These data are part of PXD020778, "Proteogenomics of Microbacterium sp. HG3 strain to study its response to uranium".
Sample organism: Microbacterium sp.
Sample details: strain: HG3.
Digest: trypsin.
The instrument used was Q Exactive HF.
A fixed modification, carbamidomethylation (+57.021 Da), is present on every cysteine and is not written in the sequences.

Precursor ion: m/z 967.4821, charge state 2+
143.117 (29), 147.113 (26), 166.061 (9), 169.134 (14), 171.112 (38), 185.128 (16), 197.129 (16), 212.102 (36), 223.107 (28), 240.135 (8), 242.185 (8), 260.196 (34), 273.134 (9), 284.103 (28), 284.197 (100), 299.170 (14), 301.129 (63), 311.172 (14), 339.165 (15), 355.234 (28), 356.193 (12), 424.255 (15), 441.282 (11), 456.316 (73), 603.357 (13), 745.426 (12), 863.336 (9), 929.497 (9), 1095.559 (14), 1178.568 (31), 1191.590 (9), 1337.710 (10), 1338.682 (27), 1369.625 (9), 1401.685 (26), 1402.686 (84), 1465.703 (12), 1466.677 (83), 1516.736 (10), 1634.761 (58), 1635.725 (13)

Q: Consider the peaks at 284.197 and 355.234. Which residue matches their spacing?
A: The difference is 71.037, which corresponds to alanine (A), residue mass 71.037.

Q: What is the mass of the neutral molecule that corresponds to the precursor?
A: The m/z less the proton mass (1.00728), all multiplied by 2, is 1932.950 Da.

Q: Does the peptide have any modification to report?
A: Yes - oxidation on M11 and oxidation on M14.

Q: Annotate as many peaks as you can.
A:
m/z 284.197: b3
m/z 456.316: y4
m/z 171.112: b2
m/z 260.196: y2
m/z 143.117: a2
m/z 355.234: b4
m/z 147.113: y1
m/z 1401.685: y13-CH4SO
m/z 299.170: IAN internal
m/z 603.357: y5
m/z 745.426: y7
m/z 1465.703: y13
m/z 242.185: y2-H2O

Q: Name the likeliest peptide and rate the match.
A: GIIANPNCTTM(ox)AAM(ox)PVLK, probability 99%

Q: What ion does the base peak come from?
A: m/z 284.197 is assigned as b3, that is, the first 3 residues (GII), charge 1+.

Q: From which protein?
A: Aspartate-semialdehyde dehydrogenase (NMQ05_13960, A0ACD4B3T0, Microbacterium maritypicum), residues 128 to 145 (not unique: other genes encoding it, 1).

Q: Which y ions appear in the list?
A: y1, y2, y4, y5, y7 and y13.

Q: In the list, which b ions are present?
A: b2, b3 and b4.